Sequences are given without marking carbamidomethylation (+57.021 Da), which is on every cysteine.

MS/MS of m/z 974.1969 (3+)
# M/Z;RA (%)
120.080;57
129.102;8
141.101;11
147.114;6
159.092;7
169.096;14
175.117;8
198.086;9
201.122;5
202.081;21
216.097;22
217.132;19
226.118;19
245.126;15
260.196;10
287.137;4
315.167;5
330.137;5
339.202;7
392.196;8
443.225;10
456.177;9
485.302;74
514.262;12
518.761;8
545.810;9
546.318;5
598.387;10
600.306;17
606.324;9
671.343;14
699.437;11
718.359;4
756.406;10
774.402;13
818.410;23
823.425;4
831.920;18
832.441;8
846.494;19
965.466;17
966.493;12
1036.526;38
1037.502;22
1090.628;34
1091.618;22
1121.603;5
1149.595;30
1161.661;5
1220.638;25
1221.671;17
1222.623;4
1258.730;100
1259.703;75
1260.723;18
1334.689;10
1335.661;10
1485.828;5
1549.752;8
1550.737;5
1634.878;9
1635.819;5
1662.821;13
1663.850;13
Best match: RDSLQAFFALANTNLPAPFFTLPQLK
Confidence in the match: 0.99
Also possible: none in contention
Modifications: none | Formula: C138H210N34O36 | Monoisotopic mass: 2919.5647 Da | Error: +1.4 ppm | Matched intensity: 70% | Bond coverage: 19 of 25 | Neutral mass: 2919.569 Da | Order not fixed by the main ion series: R1-Q5, P18-F19, P23-Q24
Peak assignments: y11 at 1258.730, y4 at 485.302, imm F at 120.080, b9 at 1036.526, y9 at 1090.628, b10 at 1149.595, b11 at 1220.638, b7 at 818.410, int(NT) at 216.097, int(PQ) at 226.118, y7 at 846.494, int(PF-28) at 217.132, b15^2+ at 831.920, b5 at 600.306, b8 at 965.466, int(PF) at 245.126, int(PA) at 169.096, b6 at 671.343, b15 at 1662.821, int(PA-28) at 141.101, y6 at 699.437, b12 at 1334.689, int(NTNL) at 443.225, y2 at 260.196, y5 at 598.387, y9^2+ at 545.810, int(NT-18) at 198.086, int(PFFTL) at 606.324, b14 at 1549.752, y1-18 at 129.102, int(PFF) at 392.196, b9^2+ at 518.761, int(LPQ) at 339.202, y1 at 147.114, int(SL) at 201.122, a10 at 1121.603, y10 at 1161.661, int(NTN) at 330.137, y13 at 1485.828, b15-17^2+ at 823.425, b13^2+ at 718.359

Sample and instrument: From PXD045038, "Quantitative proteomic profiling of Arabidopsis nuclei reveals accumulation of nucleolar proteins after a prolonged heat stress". Origin (species): Arabidopsis thaliana. The sample: strain: Col-0; material: seedling nuclei; time: 15-day-old seedlings; medium: MS medium with 1% sucrose; extract: nuclear protein extract. The peptides come from proteins digested with trypsin. The instrument in this experiment was Q Exactive Plus.